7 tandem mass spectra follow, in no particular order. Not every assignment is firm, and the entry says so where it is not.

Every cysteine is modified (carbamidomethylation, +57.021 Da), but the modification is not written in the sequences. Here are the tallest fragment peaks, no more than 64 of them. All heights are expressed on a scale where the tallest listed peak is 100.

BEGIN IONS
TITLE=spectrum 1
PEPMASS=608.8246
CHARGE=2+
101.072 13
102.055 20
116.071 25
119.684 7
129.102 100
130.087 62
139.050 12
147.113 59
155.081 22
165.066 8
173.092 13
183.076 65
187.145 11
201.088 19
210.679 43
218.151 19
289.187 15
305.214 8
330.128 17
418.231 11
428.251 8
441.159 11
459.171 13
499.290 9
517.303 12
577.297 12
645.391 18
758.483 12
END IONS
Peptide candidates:
- [Acetyl]-TGEEIKVEAAK, 90%
Elemental formula: C52H89N13O20
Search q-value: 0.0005
Marked peaks: y1-H2O 129.102, b2-H2O 183.076, y1-NH3 130.087, y1 147.113, a1 116.071, immonium E 102.055, y2 218.151, b2 201.088, y6 645.391, b3 330.128, y3 289.187, b4 459.171, a2 173.092, y5 517.303, y7 758.483, y4 418.231, b4-H2O 441.159, y5-H2O 499.290, int(KVEA) 428.251

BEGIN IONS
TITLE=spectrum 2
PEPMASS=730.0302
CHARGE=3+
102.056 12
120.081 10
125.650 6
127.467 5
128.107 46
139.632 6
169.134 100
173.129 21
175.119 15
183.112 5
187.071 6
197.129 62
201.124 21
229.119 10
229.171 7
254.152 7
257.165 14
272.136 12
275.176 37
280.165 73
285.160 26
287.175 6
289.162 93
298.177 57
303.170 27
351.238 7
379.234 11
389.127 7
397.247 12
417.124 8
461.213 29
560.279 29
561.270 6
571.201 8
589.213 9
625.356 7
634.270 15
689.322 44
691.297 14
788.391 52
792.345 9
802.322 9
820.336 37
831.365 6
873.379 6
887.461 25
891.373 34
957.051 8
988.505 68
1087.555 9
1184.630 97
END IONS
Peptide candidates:
- [Acetyl]-IFTDDGEAIPVTVVEVGDNR, 85%
- anything else, 15%
Elemental formula: C95H150N24O35
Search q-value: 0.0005
Marked peaks: int(PV-CO) 169.134, y11 1184.630, y2 289.162, int(PVT-H2O) 280.165, y9 988.505, int(PV) 197.129, int(PVT) 298.177, y7 788.391, a1 128.107, y6 689.322, b7 820.336, a2 275.176, b8 891.373, y4 461.213, y5 560.279, b2 303.170, b2-H2O 285.160, y8 887.461, int(VT) 201.124, int(VT-CO) 173.129, y1 175.119, b5 634.270, b6 691.297, immonium E 102.056, int(PVTV) 397.247, y2-NH3 272.136, int(VE) 229.119, immonium F 120.081, b7-H2O 802.322, a7 792.345, int(DDGE) 417.124, int(PVTVVE) 625.356, int(GE) 187.071, int(VT-H2O) 183.112

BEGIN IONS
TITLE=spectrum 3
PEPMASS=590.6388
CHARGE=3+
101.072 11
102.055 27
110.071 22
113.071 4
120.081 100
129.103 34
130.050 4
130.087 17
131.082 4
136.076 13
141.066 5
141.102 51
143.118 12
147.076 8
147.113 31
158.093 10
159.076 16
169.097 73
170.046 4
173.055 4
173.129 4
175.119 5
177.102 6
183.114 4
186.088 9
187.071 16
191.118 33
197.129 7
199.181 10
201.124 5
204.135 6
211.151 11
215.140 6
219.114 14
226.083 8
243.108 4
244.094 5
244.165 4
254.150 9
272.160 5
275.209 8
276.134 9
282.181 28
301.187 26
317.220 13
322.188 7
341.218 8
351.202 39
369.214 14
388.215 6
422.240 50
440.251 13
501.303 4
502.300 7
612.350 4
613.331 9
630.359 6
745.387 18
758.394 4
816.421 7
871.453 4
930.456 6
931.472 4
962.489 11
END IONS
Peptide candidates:
- [Delta:H(2)C(2)]-AAISALTGENADQNAGIK, 90%
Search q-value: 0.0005
Marked peaks: b2 169.097, a2 141.102, b5-H2O 422.240, b4-H2O 351.202, y1-H2O 129.103, y1 147.113, b3 282.181, immonium E 102.055, y7 745.387, y1-NH3 130.087, int(SA) 159.076, int(GE) 187.071, b4 369.214, y3 317.220, b5 440.251, immonium Q 101.072, int(NA-CO) 158.093, int(NA) 186.088, y6-NH3 613.331, int(AIS-H2O) 254.150, a4 341.218, int(EN-H2O) 226.083, y8 816.421, int(LT-H2O) 197.129, y5 502.300, y6 630.359, int(LT) 215.140, int(EN) 244.094, int(AIS) 272.160, int(IS) 201.124, int(SA-H2O) 141.066, int(SA-CO) 131.082, int(IS-CO) 173.129, int(QN) 243.108, int(IS-H2O) 183.114

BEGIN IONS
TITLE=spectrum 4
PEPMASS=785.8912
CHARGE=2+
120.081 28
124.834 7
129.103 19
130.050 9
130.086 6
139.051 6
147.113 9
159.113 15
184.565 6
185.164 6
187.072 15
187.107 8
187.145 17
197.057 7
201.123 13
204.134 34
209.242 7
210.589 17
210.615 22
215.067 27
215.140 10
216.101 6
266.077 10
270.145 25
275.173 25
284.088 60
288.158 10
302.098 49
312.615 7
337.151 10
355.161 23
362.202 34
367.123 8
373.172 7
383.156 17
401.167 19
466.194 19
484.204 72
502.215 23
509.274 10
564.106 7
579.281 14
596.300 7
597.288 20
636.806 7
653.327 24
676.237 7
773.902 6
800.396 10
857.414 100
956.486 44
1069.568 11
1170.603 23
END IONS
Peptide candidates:
- [Acetyl]-GDSVTLVGFGSFSAGK, 90%
Elemental formula: C70H107N17O24
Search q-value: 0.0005
Marked peaks: y9 857.414, b5-H2O 484.204, b3-H2O 284.088, b3 302.098, y10 956.486, y2 204.134, y4 362.202, immonium F 120.081, b2 215.067, int(SVT-H2O) 270.145, y3 275.173, y7 653.327, b5 502.215, y12 1170.603, b6-H2O 597.288, b4 401.167, y1-H2O 129.103, b4-H2O 383.156, int(TL-CO) 187.145, a2 187.072, y6-NH3 579.281, int(VT) 201.123, y11 1069.568, int(SVT) 288.158, y5 509.274, int(TL) 215.140, y8 800.396, y1 147.113, y2-NH3 187.107, a4 373.172, b2-H2O 197.057, y6 596.300, y1-NH3 130.086

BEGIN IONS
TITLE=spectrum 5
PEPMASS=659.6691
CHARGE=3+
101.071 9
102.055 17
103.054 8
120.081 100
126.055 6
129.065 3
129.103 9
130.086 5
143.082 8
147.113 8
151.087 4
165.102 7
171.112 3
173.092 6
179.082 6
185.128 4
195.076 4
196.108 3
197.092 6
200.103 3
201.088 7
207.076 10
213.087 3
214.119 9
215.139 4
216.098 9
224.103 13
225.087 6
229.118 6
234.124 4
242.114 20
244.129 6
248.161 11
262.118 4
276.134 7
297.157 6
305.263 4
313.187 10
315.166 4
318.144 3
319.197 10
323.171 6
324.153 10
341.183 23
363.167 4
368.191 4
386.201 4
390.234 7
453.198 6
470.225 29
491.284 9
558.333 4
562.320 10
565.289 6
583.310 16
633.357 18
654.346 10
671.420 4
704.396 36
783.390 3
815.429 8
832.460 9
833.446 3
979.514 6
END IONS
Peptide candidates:
- [Acetyl]-QAVEIAETNFQAAATAATK, 75%
- anything else, 25%
Marked peaks: immonium F 120.081, y8 704.396, b4 470.225, b3 341.183, b2 242.114, y7 633.357, immonium E 102.055, b5 583.310, b2-H2O 224.103, y2 248.161, y3 319.197, b6 654.346, a3 313.187, b3-NH3 324.153, y6 562.320, y1-H2O 129.103, immonium Q 101.071, y5 491.284, int(TN) 216.098, y9 832.460, a2 214.119, y1 147.113, a1 143.082, y9-NH3 815.429, int(AE) 201.088, y4 390.234, int(FQ) 276.134, int(VE) 229.118, b2-NH3 225.087, b4-NH3 453.198, int(AAT) 244.129, y10 979.514, b3-H2O 323.171, int(AT) 173.092, y1-NH3 130.086, int(NF) 262.118, int(TNF) 363.167, int(IA) 185.128, int(AAAT) 315.166, int(NF-CO) 234.124, int(AV) 171.112, int(QA) 200.103, b7 783.390

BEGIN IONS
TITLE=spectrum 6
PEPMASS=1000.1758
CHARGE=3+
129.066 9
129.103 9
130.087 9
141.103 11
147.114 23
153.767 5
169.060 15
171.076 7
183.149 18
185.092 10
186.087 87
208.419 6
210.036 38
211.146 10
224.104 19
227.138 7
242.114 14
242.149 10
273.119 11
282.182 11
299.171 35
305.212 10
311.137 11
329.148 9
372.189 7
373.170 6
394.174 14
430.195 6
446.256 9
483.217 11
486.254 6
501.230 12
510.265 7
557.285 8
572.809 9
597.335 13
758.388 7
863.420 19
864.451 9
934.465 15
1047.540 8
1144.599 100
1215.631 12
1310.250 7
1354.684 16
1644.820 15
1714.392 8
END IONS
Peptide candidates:
- GQLQGLIDSAVSNAPSGSTAPLAAW[Dioxidation]QEAVK, 40%
- anything else, 60%
Marked peaks: y10 1144.599, b2 186.087, b3 299.171, y1 147.114, y7 863.420, int(PSG-H2O) 224.104, b14 1354.684, b2-NH3 169.060, y16 1644.820, y8 934.465, int(PSG) 242.114, b6 597.335, y11 1215.631, int(PSGSTA) 501.230, int(APL) 282.182, int(QEA-H2O) 311.137, int(SNA) 273.119, int(QL) 242.149, int(PS) 185.092, y1-H2O 129.103, y10(2+) 572.809, y1-NH3 130.087, int(QEA) 329.148, y4 446.256, y9 1047.540, y5-NH3 557.285, int(AVSN) 372.189, int(DSAV) 373.170, int(PSGST) 430.195

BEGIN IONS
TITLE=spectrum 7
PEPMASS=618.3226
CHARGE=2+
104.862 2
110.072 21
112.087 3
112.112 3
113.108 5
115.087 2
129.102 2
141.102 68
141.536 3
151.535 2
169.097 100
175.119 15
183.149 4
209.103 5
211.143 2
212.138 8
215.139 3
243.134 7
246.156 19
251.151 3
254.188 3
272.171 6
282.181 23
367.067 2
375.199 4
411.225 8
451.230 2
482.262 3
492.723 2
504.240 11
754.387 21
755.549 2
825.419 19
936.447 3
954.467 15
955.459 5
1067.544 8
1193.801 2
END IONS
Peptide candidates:
- [Delta:H(2)C(2)]-AALEAHLEEAR, 90%
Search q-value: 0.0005
Marked peaks: b2 169.097, a2 141.102, b3 282.181, immonium H 110.072, y6 754.387, y2 246.156, y7 825.419, y8 954.467, y1 175.119, y4 504.240, b4 411.225, y9 1067.544, int(LE) 243.134, int(AH) 209.103, y3 375.199, int(HL) 251.151, y8-H2O 936.447, a3 254.188, immonium R-NH3 112.087, int(LE-CO) 215.139, b5 482.262, int(LEAH) 451.230

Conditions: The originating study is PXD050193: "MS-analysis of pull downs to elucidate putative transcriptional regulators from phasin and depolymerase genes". Taxonomy: Cupriavidus necator H16. Proteins were proteolysed with trypsin. Instrument = Q Exactive HF. Fragment m/z values are singly charged equivalents where a charge could be assigned, and as recorded otherwise.